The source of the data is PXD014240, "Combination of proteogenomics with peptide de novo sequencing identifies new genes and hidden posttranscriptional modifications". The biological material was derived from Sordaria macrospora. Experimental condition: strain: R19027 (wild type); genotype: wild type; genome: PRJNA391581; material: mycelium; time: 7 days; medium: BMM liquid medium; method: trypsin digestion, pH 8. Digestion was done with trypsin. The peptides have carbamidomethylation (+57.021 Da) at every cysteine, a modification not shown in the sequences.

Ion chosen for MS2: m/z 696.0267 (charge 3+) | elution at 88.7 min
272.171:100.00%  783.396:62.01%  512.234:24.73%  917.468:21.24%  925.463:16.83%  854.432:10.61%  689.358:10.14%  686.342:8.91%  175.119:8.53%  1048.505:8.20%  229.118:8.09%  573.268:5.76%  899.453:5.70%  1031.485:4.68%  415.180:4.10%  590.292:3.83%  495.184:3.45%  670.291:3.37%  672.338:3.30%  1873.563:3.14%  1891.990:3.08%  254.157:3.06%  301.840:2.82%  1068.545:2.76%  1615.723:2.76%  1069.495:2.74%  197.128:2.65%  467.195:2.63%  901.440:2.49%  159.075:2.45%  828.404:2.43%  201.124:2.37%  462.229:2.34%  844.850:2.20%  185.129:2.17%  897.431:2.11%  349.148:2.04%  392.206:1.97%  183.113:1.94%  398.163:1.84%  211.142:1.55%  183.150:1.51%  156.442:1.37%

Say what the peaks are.
175.119 (y1), 272.171 (y2), 686.342 (y6), 783.396 (y7), 392.206 (y7²⁺), 854.432 (y8), 925.463 (y9), 590.292 (b5), 689.358 (b6), 917.468 (b8), 1048.505 (b9), 573.268 (b5-NH3), 672.338 (b6-NH3), 899.453 (b8-H2O), 1031.485 (b9-NH3), 183.113 (int IS-H2O), 185.129 (int IA), 201.124 (int IS), 229.118 (int ID), 349.148 (int SNF), 415.180 (int PTTD), 462.229 (int ISNF), 512.234 (int PPTTD)

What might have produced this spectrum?
QISNFVIDMIAAPPTTDPR
Probability correct: 0.99
Other possibilities: none close

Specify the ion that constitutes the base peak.
The signal at m/z 272.171 is annotated y2: the last 2 residues (PR), charge 1+.